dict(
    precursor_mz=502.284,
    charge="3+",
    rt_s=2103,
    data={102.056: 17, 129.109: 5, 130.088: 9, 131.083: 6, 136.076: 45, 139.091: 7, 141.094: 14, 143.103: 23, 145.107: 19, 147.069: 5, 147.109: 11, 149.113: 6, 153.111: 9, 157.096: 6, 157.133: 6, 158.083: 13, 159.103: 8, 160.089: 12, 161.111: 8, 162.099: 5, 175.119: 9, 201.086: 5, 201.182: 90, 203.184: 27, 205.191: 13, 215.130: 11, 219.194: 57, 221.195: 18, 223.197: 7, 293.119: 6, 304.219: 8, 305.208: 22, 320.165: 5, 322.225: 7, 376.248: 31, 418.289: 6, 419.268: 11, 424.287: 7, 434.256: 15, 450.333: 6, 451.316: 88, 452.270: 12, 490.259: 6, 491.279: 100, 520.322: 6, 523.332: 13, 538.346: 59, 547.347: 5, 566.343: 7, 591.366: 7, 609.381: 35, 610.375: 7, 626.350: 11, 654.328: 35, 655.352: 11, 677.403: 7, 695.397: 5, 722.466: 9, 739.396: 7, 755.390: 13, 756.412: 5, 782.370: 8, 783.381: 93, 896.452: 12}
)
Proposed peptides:
  (itraq8)-ADYEIASK(itraq8) (prob. 99%)
Modifications: an iTRAQ 8-plex tag on the N-terminus and an iTRAQ 8-plex tag on K8
Share of listed intensity explained: 47%
Bond coverage: 7 of 7
Order taken from the database: none
Fragment annotation:
136.076 imm. Y
305.208 whole tag
376.248 b1+
451.316 y1+
491.279 b2+
538.346 y2+
591.366 y3-H2O+
609.381 y3+
626.350 a3+
654.328 b3+
722.466 y4+
783.381 b4+
896.452 b5+

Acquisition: Biological source: Homo sapiens. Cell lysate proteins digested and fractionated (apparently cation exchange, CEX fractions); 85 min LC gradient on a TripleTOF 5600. The sample: strain: Calu-3; material: cells. For digestion, trypsin was used. The data come from TripleTOF 5600.